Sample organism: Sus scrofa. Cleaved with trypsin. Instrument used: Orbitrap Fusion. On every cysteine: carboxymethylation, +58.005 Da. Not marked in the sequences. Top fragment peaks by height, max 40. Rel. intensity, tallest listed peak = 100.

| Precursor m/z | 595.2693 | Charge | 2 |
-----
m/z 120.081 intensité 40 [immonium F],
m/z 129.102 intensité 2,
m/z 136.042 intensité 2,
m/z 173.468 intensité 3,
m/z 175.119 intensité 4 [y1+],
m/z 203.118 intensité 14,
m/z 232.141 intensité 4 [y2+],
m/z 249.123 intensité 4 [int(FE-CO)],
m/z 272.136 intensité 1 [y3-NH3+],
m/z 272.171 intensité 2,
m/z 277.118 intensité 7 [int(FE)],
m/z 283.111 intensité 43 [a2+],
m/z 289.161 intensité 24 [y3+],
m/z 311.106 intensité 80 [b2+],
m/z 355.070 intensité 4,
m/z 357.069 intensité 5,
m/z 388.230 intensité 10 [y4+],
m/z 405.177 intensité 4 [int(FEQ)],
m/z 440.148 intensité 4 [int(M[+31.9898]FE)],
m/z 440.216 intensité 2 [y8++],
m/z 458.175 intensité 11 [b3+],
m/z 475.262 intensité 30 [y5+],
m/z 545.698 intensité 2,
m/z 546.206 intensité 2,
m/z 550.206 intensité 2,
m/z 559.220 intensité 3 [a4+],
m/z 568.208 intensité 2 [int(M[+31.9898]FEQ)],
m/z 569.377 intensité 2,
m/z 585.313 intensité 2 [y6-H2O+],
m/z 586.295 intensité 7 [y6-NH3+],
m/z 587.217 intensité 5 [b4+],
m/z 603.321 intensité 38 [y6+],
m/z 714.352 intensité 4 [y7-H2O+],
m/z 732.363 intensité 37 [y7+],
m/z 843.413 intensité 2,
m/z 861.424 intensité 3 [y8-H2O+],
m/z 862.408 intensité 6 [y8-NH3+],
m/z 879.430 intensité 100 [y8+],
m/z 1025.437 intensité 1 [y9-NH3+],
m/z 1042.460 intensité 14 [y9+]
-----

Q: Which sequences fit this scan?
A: FM[+31.9898]FEQSVGGR (fairly high)

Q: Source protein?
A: Collagen alpha-5(VI) chain (COL6A5, A0A8D1H7U8), residues 1086 to 1095 (other genes whose proteins hold it: 12).

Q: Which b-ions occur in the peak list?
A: b2, b3 and b4.